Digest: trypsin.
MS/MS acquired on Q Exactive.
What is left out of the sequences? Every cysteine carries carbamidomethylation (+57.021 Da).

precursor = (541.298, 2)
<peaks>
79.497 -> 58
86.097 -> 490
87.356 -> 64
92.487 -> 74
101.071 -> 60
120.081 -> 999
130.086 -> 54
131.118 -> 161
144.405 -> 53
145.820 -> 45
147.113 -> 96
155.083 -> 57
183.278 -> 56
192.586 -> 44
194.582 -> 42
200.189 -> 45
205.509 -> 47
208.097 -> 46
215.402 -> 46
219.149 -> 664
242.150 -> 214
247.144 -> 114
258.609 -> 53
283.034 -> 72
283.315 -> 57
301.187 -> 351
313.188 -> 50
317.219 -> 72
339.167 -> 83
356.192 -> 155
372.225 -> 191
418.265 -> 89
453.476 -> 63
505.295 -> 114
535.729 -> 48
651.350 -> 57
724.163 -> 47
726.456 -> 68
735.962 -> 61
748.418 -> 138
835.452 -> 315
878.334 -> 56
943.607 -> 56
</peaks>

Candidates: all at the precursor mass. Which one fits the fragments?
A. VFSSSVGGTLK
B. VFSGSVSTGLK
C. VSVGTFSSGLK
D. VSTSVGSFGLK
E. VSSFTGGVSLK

Choice B (VFSGSVSTGLK).

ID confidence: very strong
Marked peaks: {"imm. L/I": 86.097, "imm. F": 120.081, "y1-NH3": 130.086, "y1": 147.113, "a2": 219.149, "b2": 247.144, "y3": 317.219, "y4": 418.265, "y5": 505.295, "y8": 748.418, "y9": 835.452}